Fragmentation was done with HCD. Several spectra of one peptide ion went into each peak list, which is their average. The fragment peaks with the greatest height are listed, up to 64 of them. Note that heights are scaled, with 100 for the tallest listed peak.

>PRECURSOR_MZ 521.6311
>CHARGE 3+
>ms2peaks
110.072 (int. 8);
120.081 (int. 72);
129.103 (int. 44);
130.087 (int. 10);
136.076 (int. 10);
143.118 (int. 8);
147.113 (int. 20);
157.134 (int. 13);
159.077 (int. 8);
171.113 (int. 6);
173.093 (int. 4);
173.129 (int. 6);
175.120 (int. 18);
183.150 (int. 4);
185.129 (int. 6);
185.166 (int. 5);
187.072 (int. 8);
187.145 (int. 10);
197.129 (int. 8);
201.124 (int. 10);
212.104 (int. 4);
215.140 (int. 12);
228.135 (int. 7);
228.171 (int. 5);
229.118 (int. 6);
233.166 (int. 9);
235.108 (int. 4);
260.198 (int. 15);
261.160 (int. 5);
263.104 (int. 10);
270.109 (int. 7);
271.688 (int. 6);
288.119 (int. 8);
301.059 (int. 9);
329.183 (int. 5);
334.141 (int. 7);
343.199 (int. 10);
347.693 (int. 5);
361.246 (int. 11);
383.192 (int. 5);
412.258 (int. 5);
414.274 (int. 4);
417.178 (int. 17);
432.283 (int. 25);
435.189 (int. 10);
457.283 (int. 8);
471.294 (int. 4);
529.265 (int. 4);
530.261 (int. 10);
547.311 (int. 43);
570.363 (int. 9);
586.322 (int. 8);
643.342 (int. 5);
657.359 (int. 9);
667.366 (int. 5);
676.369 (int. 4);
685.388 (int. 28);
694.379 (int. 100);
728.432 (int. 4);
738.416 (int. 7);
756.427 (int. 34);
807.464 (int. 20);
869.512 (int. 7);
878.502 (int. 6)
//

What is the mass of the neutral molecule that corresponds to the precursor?
(m/z − 1.00728) × 3 = 1561.871 Da.

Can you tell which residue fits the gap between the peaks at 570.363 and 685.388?
Between the peaks lies a gap of 115.025, matching aspartate (D), for which the residue mass is 115.027.

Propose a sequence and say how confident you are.
VKATGLDALFDATIK
ID confidence: almost certain, 99%

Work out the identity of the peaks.
694.379	y6
120.081	immonium F
129.103	y1-H2O
547.311	y5
756.427	b8
685.388	b7
432.283	y4
147.113	y1
807.464	y7
260.198	y2
157.134	internal-AL-CO
215.140	internal-TI
361.246	y3
435.189	internal-FDAT
263.104	internal-FD
187.145	internal-TI-CO
201.124	internal-LD-CO
343.199	b7++
130.087	y1-NH3
570.363	b6
233.166	internal-LF-CO
457.283	b5
288.119	internal-DAT
143.118	internal-GL-CO
197.129	internal-TI-H2O
187.072	internal-DA
159.077	internal-TG
270.109	internal-DAT-H2O
738.416	b8-H2O
334.141	internal-FDA
869.512	b9
171.113	internal-GL
229.118	internal-LD
185.129	internal-AL
878.502	y8
347.693	y6++
228.171	b2
643.342	b13-H2O++
261.160	internal-LF
235.108	internal-FD-CO
173.093	internal-AT
414.274	y4-H2O
676.369	y6-H2O
728.432	a8